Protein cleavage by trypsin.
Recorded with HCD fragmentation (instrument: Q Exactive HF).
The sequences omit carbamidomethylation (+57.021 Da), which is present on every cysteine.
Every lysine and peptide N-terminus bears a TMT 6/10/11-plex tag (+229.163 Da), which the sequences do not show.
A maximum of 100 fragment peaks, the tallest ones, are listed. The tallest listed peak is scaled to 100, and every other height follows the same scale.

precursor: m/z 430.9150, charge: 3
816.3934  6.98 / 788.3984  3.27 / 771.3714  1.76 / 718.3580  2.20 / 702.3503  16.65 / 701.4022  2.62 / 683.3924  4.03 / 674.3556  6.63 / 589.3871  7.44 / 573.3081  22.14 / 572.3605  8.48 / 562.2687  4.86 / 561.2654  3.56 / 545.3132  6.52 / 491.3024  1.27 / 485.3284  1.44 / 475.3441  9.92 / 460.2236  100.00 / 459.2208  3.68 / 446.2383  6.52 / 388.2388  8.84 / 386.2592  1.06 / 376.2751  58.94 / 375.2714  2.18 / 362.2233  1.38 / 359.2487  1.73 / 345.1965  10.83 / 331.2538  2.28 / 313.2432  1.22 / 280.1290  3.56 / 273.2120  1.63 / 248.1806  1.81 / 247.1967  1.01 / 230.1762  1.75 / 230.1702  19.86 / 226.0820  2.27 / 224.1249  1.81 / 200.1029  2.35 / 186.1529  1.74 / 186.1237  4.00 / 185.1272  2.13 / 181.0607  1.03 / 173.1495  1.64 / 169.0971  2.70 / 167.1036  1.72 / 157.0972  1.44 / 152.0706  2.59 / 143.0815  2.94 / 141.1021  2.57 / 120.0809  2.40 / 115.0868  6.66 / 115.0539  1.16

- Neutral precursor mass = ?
  It comes to 1289.723 Da, via (m/z − 1.00728) × 3.

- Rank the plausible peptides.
  DDLENVK [almost certain]

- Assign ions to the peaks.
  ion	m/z
b2	460.22
y1	376.28
b3	573.31
cleaved tag	230.17
b4	702.35
b1	345.20
y2	475.34
y3-NH3	572.36
y3	589.39
b5	816.39
a4	674.36
a3	545.31
a5	788.40
y4-NH3	701.40
y1-NH3	359.25

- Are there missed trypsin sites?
  None.

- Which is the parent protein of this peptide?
  Integrin beta-1 (ITGB1, P05556), residues 157 to 163.